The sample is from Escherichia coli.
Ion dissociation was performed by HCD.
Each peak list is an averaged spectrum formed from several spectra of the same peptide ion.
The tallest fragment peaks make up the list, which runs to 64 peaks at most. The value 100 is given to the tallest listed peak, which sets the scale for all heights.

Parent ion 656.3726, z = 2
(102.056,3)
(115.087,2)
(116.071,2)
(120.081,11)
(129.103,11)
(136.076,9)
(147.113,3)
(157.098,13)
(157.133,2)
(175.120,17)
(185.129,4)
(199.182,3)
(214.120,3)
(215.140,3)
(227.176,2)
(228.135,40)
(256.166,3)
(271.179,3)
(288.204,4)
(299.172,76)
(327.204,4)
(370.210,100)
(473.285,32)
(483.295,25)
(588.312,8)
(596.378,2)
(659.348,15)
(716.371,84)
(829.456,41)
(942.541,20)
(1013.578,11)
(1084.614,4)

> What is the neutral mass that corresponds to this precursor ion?
1310.731 Da = 2 × (m/z − 1.00728).

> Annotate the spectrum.
175.120 -> y1 | 288.204 -> y2 | 473.285 -> y4 | 588.312 -> y5 | 659.348 -> y6 | 716.371 -> y7 | 829.456 -> y8 | 942.541 -> y9 | 1013.578 -> y10 | 1084.614 -> y11 | 157.098 -> b1 | 228.135 -> b2 | 299.172 -> b3 | 370.210 -> b4 | 483.295 -> b5 | 596.378 -> b6 | 129.103 -> a1 | 271.179 -> a3 | 157.133 -> int(AL-CO) | 185.129 -> int(AL) | 199.182 -> int(LI-CO) | 214.120 -> int(AAA) | 227.176 -> int(LI) | 256.166 -> int(AAL) | 327.204 -> int(AAAL)

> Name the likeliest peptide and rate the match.
(carb)-LAAALIGADGQIR (prob. 99%)

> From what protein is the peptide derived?
N-acetylmannosamine kinase (nanK, P45425), residues 13 to 25.